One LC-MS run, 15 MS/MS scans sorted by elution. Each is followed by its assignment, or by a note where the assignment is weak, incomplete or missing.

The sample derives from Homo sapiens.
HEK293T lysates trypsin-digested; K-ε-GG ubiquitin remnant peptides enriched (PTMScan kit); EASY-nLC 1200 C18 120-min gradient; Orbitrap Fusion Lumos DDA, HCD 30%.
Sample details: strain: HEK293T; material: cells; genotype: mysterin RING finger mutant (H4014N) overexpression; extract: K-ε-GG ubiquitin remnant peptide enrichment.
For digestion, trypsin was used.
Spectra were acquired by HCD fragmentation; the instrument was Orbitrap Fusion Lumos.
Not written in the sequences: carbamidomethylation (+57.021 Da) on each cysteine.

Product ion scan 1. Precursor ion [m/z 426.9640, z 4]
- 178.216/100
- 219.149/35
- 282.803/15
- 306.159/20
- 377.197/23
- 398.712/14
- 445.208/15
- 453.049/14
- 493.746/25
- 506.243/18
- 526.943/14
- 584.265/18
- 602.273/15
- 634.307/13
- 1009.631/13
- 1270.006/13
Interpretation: KQEESVQK[GG]QEAMR
Confidence in the match: 85%
Next best: none
Monoisotopic mass: 1703.8261 Da
Mass error: +0.5 ppm
Fragment matches: 306.159 [y2]; 377.197 [y3]; 506.243 [y4]; 634.307 [y5]; 602.273 [b5]; 493.746 [y7-H2O++]; 584.265 [b5-H2O]

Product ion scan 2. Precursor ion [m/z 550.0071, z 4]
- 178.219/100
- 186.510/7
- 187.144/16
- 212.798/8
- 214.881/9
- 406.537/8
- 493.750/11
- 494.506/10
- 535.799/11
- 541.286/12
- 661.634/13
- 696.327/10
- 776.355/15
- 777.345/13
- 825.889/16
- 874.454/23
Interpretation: LTSNMVCK[GG]HCEHQSPVR
Confidence in the match: 90%
Next best: none
Monoisotopic mass: 2195.9987 Da
Mass error: +0.3 ppm
Fragment matches: 696.327 [y10++]; 776.355 [y11++]; 825.889 [y12++]; 661.634 [y15+++]; 187.144 [a2]

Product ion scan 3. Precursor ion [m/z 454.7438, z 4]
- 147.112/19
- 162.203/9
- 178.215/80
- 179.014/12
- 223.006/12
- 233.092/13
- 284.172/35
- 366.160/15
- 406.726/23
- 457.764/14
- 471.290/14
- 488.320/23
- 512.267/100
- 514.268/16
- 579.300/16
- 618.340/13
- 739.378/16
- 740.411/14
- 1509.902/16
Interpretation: KAASLK[GG]SNYNLPMHK
Confidence in the match: 75%
Next best: K[GG]AASLKSNYNLPMHK, probability 15%
The fragments leave the site open.
Fragment matches for the leading candidate: 147.112 [y1]; 284.172 [y2]; 512.267 [y4]; 739.378 [y6]; 471.290 [b5]; 457.764 [b8++]; 366.160 [internal PMH]

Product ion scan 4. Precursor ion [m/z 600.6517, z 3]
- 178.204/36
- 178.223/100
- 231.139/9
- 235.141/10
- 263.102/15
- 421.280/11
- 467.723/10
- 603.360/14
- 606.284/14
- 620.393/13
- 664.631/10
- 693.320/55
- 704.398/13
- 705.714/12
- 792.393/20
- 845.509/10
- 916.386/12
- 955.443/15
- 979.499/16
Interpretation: RISVFK[GG]YVSGSSAER
Confidence in the match: 90%
Next best: none
Monoisotopic mass: 1798.9326 Da
Mass error: +0.4 ppm
Fragment matches: 606.284 [y6]; 693.320 [y7]; 792.393 [y8]; 955.443 [y9]; 603.360 [b5]; 845.509 [b6]

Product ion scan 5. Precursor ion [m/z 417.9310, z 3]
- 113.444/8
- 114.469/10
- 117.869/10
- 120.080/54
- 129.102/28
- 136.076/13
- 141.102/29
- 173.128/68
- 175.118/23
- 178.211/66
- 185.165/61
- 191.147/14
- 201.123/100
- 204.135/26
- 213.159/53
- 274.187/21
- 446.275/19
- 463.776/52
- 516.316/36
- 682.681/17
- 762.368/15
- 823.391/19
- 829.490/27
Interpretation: VLLPAK[GG]LEVR
Confidence in the match: 99%
Next best: none
Monoisotopic mass: 1250.7711 Da
Mass error: +0.1 ppm
Fragment matches: 175.118 [y1]; 274.187 [y2]; 516.316 [y4]; 829.490 [y6]; 463.776 [y7++]; 213.159 [b2]; 185.165 [a2]

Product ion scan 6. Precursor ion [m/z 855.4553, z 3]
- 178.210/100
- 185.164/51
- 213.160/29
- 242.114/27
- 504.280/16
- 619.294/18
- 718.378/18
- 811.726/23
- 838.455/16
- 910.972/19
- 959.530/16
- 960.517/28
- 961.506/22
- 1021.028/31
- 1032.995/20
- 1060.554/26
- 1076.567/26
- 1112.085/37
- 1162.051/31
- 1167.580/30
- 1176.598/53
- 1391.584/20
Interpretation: LVEALCAEHQINLIK[GG]VDDNKK
Confidence in the match: 90%
Next best: none
Monoisotopic mass: 2563.3428 Da
Mass error: +0.5 ppm
Fragment matches: 504.280 [y4]; 718.378 [y6]; 960.517 [y7]; 1076.567 [y17++]; 1112.085 [y18++]; 1176.598 [y19++]; 213.160 [b2]; 1167.580 [y19-H2O++]; 185.164 [a2]

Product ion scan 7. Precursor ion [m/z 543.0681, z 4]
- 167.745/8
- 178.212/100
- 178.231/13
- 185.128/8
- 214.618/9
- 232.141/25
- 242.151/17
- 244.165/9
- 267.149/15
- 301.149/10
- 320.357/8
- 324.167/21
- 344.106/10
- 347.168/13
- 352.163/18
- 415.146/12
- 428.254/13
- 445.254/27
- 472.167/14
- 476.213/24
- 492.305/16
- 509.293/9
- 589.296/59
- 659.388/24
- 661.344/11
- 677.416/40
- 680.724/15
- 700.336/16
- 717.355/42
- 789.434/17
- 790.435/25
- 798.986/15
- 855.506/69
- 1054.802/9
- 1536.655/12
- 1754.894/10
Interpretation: IQNFAK[GG]SALVKPVTINVGR
Confidence in the match: 90%
Next best: none
Monoisotopic mass: 2168.2430 Da
Mass error: +0.1 ppm
Fragment matches: 232.141 [y2]; 445.254 [y4]; 659.388 [y6]; 855.506 [y8]; 428.254 [y8++]; 492.305 [y9++]; 677.416 [y13++]; 242.151 [b2]; 214.618 [y4-NH3++]

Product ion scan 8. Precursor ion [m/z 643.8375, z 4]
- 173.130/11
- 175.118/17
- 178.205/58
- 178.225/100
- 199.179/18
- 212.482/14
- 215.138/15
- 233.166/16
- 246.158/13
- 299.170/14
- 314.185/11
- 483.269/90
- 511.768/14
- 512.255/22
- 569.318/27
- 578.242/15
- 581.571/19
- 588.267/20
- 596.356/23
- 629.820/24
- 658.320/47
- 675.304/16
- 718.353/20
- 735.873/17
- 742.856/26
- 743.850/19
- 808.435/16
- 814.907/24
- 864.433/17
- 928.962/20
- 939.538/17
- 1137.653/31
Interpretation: KDEKTDTLEDLFPTTK[GG]IPNPR
Confidence in the match: 90%
Next best: none
Monoisotopic mass: 2571.3180 Da
Mass error: +1.1 ppm
Fragment matches: 175.118 [y1]; 483.269 [y4]; 596.356 [y5]; 939.538 [y7]; 1137.653 [y9]; 569.318 [y9++]; 588.267 [b10++]; 718.353 [b12++]

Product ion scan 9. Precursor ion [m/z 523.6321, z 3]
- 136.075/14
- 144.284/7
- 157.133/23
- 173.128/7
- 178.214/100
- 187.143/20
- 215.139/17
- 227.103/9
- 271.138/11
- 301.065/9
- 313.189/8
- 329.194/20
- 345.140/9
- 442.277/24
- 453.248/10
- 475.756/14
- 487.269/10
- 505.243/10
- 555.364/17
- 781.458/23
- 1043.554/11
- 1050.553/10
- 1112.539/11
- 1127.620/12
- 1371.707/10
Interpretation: ALVK[GG]FDPEIIGPR
Confidence in the match: 90%
Next best: none
Monoisotopic mass: 1567.8722 Da
Mass error: +1.4 ppm
Fragment matches: 329.194 [y3]; 442.277 [y4]; 555.364 [y5]; 781.458 [y7]; 1043.554 [y9]; 1127.620 [b9]; 157.133 [a2]; 505.243 [internal K[GG]FD]

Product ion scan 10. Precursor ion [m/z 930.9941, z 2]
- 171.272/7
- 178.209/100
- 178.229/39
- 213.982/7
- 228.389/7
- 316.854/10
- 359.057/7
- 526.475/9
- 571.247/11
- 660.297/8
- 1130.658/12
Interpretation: [Gln->pyro-Glu]-QAFSTAAALQSAK[GG]TQIK
Confidence in the match: 55%
Next best: none
Fragment matches: 1130.658 [y9]; 660.297 [b7]; 571.247 [b6-H2O]

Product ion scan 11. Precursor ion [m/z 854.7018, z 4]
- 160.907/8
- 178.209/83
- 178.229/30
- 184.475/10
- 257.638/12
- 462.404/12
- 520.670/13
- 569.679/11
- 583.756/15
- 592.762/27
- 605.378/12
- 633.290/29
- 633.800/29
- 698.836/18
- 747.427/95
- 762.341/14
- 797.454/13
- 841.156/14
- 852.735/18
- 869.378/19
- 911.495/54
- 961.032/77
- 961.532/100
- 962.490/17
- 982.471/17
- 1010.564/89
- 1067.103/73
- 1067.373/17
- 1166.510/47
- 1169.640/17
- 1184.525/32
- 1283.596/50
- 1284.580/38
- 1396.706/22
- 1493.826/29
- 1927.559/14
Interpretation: DRPQEADGIDSVIVVDNVPQVGPDRLEK[GG]LK
Confidence in the match: 70%
Next best: DRPQEADGIDSVIVVDNVPQVGPDRLEKLK[GG], probability 15%
The fragments leave the site open.
Fragment matches for the leading candidate: 1493.826 [y12]; 747.427 [y12++]; 911.495 [y15++]; 961.032 [y16++]; 1010.564 [y17++]; 1067.103 [y18++]; 869.378 [b8]; 982.471 [b9]; 1184.525 [b11]; 592.762 [b11++]; 1283.596 [b12]; 698.836 [b13++]; 1166.510 [b11-H2O]; 583.756 [b11-H2O++]; 633.290 [b12-H2O++]; 961.532 [y16++ isotope]

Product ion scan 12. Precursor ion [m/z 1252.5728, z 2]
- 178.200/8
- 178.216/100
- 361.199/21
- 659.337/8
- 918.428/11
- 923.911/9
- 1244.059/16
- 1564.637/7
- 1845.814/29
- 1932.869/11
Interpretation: EK[GG]SLSPQDEQCAVEEALDWR
Confidence in the match: 60%
Next best: none
Fragment matches: 361.199 [y2]; 918.428 [y7]; 1845.814 [y15]; 659.337 [b5]; 1244.059 [precursor-NH3++]

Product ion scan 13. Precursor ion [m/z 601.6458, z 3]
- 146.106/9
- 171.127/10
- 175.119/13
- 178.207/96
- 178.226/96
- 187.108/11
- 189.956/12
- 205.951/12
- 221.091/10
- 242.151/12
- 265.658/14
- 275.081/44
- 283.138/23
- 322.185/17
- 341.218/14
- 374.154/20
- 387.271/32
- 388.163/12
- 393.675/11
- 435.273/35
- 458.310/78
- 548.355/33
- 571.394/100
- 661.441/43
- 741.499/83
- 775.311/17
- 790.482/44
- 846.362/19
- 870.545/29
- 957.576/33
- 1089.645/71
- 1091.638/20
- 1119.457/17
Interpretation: CK[GG]DAWASEGLLAVLR
Confidence in the match: 99%
Next best: none
Monoisotopic mass: 1801.9145 Da
Mass error: +0.6 ppm
Fragment matches: 175.119 [y1]; 387.271 [y3]; 458.310 [y4]; 571.394 [y5]; 741.499 [y7]; 870.545 [y8]; 957.576 [y9]; 388.163 [b5++]; 846.362 [b6]; 1119.457 [b9]

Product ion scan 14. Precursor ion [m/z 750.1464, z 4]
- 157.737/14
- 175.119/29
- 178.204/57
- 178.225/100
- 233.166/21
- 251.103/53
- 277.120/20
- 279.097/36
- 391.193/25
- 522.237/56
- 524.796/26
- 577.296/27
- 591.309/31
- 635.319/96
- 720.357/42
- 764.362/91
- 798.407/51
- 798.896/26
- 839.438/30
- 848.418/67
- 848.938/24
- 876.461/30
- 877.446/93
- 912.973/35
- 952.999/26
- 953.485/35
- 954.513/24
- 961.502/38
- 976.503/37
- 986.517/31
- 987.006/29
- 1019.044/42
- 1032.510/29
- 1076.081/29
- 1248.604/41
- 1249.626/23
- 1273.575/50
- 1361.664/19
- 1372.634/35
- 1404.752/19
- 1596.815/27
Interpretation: KGDYLGK[GG]TVQVVPHITDAIQEWVMR
Confidence in the match: 85%
Next best: none
Monoisotopic mass: 2996.5542 Da
Mass error: +0.8 ppm
Fragment matches: 175.119 [y1]; 591.309 [y4]; 720.357 [y5]; 848.418 [y6]; 961.502 [y7]; 1032.510 [y8]; 1248.604 [y10]; 1361.664 [y11]; 798.407 [y13++]; 577.296 [b5]; 876.461 [b7]; 1019.044 [b18++]; 839.438 [y14-NH3++]; 952.999 [y16-NH3++]
Another precursor seems to contribute: DYFEQYGKIEVIEIMTDR (3+, m/z 750.37): 279.097 [b2]; 391.193 [y3]; 522.237 [y4]; 635.319 [y5]; 764.362 [y6]; 877.446 [y7]; 1273.575 [b10]

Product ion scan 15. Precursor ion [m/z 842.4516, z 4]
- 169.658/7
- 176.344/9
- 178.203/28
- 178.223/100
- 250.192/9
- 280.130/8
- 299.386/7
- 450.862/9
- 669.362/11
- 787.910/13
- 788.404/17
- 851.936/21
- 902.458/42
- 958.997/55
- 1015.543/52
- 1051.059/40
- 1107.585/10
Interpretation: VAQGK[GG]ALQENLALLTQTLAEREEEVETLR
Confidence in the match: 90%
Next best: none
Monoisotopic mass: 3365.7791 Da
Mass error: -0.5 ppm
Fragment matches: 787.910 [y13++]; 851.936 [y14++]; 902.458 [y15++]; 958.997 [y16++]; 1015.543 [y17++]; 1051.059 [y18++]; 1107.585 [y19++]; 669.362 [b6]; 788.404 [y13++ isotope]